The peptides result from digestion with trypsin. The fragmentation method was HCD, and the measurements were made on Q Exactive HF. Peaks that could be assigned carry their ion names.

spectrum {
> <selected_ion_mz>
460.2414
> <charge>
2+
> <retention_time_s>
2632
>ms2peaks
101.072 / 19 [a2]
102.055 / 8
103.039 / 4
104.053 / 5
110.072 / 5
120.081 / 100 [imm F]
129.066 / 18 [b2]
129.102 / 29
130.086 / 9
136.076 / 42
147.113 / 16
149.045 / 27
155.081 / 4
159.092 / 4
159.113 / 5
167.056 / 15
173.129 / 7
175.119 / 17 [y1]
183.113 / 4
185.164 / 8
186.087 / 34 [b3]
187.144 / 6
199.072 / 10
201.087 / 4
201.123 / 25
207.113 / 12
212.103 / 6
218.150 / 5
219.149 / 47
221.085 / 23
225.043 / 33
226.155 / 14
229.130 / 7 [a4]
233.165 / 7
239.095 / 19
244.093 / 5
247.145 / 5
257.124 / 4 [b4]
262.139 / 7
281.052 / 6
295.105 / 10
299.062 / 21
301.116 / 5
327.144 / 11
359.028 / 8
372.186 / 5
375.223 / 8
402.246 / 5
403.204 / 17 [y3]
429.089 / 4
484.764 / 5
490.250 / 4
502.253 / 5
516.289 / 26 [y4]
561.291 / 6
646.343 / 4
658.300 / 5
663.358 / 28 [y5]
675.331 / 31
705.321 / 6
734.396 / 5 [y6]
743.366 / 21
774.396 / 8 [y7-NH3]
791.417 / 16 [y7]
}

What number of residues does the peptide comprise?
9 residues long.

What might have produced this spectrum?
GAGAFLNNR [confident]

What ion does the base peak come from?
The ion imm F accounts for m/z 120.081: the immonium ion of phenylalanine.